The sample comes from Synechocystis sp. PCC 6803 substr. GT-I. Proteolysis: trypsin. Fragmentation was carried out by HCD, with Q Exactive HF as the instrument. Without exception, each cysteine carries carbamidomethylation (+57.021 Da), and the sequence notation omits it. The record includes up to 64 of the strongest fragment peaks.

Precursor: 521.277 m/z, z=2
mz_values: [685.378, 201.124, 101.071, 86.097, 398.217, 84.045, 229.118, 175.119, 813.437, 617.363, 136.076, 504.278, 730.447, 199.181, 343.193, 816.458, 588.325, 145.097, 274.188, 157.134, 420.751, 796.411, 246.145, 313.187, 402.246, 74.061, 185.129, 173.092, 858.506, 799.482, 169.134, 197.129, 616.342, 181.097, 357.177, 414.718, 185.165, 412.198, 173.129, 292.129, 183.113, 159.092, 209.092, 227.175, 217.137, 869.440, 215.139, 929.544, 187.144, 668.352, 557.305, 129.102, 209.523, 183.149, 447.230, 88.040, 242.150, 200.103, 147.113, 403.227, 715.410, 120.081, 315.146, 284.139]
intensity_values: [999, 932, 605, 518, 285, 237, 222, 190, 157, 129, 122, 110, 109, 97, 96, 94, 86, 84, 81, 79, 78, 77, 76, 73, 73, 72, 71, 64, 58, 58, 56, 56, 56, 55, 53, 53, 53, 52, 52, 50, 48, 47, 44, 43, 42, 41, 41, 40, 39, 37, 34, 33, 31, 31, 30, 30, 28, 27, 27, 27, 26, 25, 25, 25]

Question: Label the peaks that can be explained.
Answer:
  175.119 y1 +R
  274.188 y2 +V
  402.246 y3 +Q
  588.325 y4 +W
  685.378 y5 +P
  343.193 y5^2
  813.437 y6 +Q
  229.118 b2 +DI
  357.177 b3 +Q
  668.352 y5-NH3
  796.411 y6-NH3
  88.040 a1
  201.124 a2
  242.150 int(IQ)
  284.139 int(PW)
  315.146 int(WQ)
  412.198 int(QPW)
  84.045 Imm-Q-NH3
  86.097 Imm-L/I
  101.071 Imm-Q
  159.092 Imm-W

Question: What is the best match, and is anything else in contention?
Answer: DIQPWQVR
How sure: 99%

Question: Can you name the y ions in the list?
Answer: y1, y2, y3, y4, y5 and y6.

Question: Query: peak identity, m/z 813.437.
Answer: m/z 813.437 = y6; the last 6 residues (QPWQVR), charge 1+.

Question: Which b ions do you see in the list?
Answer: b2 and b3.

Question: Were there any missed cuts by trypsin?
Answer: Missed cleavages: none.